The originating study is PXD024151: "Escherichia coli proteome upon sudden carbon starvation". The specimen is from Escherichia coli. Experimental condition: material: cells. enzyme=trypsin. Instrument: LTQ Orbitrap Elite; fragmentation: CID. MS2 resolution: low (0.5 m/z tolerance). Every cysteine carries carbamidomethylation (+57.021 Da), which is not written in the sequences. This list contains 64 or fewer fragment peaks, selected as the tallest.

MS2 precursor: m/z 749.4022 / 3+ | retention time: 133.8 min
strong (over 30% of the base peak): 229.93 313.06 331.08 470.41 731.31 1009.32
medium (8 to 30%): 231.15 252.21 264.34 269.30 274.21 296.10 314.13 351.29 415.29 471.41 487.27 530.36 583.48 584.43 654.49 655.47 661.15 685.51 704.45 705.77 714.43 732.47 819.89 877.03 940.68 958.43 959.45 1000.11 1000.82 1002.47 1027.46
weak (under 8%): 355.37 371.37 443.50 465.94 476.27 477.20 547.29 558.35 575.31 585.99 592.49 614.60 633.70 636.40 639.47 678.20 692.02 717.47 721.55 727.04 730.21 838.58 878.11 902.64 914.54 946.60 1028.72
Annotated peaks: 229.93 b2, 264.34 y4²⁺, 313.06 y2-H2O or b3-H2O, 331.08 y2 or b3, 661.15 b6-H2O, 727.04 y13²⁺, 730.21 b14-H2O²⁺, 819.89 y15²⁺, 877.03 y16²⁺, 958.43 y17²⁺ or b18²⁺, 1000.11 y18-H2O²⁺, 1009.32 y18²⁺, 1027.46 b19-H2O²⁺
Likeliest peptide: TQTYNADAIEVLTGLEPVRR
P(correct): 90%
Modified residues: none | Molecular formula: C97H160N28O33 | Theoretical neutral mass: 2245.1703 Da | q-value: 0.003 | Protein match: DNA topoisomerase 4 subunit B (parE, P20083) | Neutral mass: 2245.185 Da | Residues the ladder does not order: T1-Q2, T3-Y4, A6-D7, A8-E16, P17-R20